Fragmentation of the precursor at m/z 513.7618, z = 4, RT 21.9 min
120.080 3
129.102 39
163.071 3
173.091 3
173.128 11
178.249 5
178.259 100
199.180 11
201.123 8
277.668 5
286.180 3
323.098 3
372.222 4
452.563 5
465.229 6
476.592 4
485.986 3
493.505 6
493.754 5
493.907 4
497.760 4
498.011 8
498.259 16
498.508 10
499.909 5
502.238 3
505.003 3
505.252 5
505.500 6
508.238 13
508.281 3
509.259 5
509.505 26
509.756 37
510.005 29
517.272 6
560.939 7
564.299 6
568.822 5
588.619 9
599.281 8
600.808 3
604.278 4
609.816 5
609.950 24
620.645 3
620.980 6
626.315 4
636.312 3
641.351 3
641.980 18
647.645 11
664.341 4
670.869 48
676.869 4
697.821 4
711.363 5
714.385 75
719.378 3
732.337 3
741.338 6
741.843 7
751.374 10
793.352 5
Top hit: KKDAKSNYKMM[+15.9949]FVKSSGS, probability 50%; or KKDAKSNYKM[+15.9949]MFVKSSGS, probability 50%
The doubt is over which residue is modified.
Protein match: Small acidic protein (SMAP, O00193); Location: 166-183; Precursor neutral mass: 2051.018 Da
Labelled peaks for the first candidate:
- y2, 163.071
- y5, 465.229
- y6, 564.299
- y7, 711.363
- y12 2+, 697.821
- y13 2+, 741.338
- y15 3+, 560.939
- y16 3+, 599.281
- y17 3+, 641.980
- b2 2+, 129.102
- b3, 372.222
- b5 2+, 286.180
- y13-H2O 2+, 732.337
- b5-NH3 2+, 277.668
- parent-CH4SO 4+, 497.760
- parent-H2O 4+, 509.259
- parent-NH3 4+, 509.505
- immonium F, 120.080
- parent-CH4SO 4+ isotope, 498.011
- parent-CH4SO 4+ 2nd isotope, 498.259
- parent-CH4SO 4+ 3rd isotope, 498.508
- parent-NH3 4+ isotope, 509.756
- parent-NH3 4+ 2nd isotope, 510.005
- y13 2+ isotope, 741.843

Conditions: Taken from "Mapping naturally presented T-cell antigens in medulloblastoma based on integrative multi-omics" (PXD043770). Species sampled: Homo sapiens. Conditions of this sample: material: brain tumor tissue; clinical group: medulloblastoma; extract: HLA class II immunoprecipitation (Tü39 and L243). Which protease was used? None; the peptides were measured undigested. Note that the data were acquired on Orbitrap Fusion Lumos with HCD fragmentation.